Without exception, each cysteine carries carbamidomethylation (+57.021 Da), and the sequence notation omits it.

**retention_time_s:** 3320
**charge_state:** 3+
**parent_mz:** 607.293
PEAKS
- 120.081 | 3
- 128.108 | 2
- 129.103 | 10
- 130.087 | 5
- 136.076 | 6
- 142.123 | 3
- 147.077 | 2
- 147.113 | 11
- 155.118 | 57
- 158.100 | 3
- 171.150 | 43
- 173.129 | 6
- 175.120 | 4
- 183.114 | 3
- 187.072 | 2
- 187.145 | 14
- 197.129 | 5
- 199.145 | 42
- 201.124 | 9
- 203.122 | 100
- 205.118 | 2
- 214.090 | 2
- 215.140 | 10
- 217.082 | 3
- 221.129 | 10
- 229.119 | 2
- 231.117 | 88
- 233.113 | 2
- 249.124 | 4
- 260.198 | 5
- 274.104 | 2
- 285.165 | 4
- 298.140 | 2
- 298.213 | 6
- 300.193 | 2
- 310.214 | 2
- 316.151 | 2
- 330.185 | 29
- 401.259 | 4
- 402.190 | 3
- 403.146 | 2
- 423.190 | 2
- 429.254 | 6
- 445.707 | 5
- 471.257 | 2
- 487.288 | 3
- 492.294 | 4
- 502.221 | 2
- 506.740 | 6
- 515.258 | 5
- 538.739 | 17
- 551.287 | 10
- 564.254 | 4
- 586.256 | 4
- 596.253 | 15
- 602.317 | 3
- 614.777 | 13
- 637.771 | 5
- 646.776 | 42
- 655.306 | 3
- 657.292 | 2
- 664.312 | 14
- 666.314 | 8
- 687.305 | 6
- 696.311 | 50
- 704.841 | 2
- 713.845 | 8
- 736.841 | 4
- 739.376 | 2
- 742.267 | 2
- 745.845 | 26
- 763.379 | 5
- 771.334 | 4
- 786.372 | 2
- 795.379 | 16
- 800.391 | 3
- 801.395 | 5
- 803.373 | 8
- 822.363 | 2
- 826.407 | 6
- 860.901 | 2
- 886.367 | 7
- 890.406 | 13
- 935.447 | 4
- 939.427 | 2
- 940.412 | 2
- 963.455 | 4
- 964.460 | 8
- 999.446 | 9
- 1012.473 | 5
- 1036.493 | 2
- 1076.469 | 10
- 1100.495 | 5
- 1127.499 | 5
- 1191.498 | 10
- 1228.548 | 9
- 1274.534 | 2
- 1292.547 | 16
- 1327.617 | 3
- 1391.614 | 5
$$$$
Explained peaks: 147.113 y1 +K; 260.198 y2 +L; 551.287 y5 +GSM[Oxidation]; 666.314 y6 +D; 803.373 y7 +H; 402.190 y7 2+; 890.406 y8 +S; 445.707 y8 2+; 1076.469 y10 +GE; 538.739 y10 2+; 1191.498 y11 +D; 596.253 y11 2+; 1292.547 y12 +T; 646.776 y12 2+; 1391.614 y13 +V; 696.311 y13 2+; 745.845 y14 2+ +V; 795.379 y15 2+ +V; 860.901 y16 2+ +M; 231.117 b2 +VM; 330.185 b3 +V; 429.254 b4 +V; 129.103 y1-H2O; 130.087 y1-NH3; 487.288 y5-CH4SO; 602.317 y6-CH4SO; 739.376 y7-CH4SO; 826.407 y8-CH4SO; 1012.473 y10-CH4SO; 506.740 y10-CH4SO 2+; 1127.499 y11-CH4SO; 564.254 y11-CH4SO 2+; 1228.548 y12-CH4SO; 1274.534 y12-H2O; 614.777 y12-CH4SO 2+; 637.771 y12-H2O 2+; 1327.617 y13-CH4SO; 664.312 y13-CH4SO 2+; 687.305 y13-H2O 2+; 713.845 y14-CH4SO 2+; 736.841 y14-H2O 2+; 763.379 y15-CH4SO 2+; 786.372 y15-H2O 2+; 203.122 a2; 401.259 a4; 171.150 internal VV-CO; 173.129 internal VT-CO; 183.114 internal VT-H2O; 187.072 internal GE; 199.145 internal VV; 201.124 internal VT; 217.082 internal TD; 274.104 internal TDG; 298.140 internal VTD-H2O; 298.213 internal VVV; 300.193 internal VVT; 316.151 internal VTD; 403.146 internal TDGE
What it could be: {"VMVVVTDGESHDGSM[Oxidation]LK": "99%"}
Monoisotopic mass: 1818.8492 Da
From protein: Integrin alpha-2 (ITGA2, P17301)
Protein's organism: Homo sapiens
Observed mass: 1818.857 Da

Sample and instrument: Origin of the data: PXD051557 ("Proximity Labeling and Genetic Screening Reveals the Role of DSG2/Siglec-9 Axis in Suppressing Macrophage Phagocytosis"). The biological source of the sample is Homo sapiens. The sample: strain: A375 melanoma cell line; material: cells; extract: streptavidin enrichment of biotinylated proteins. enzyme=trypsin. Acquired on Q Exactive with HCD.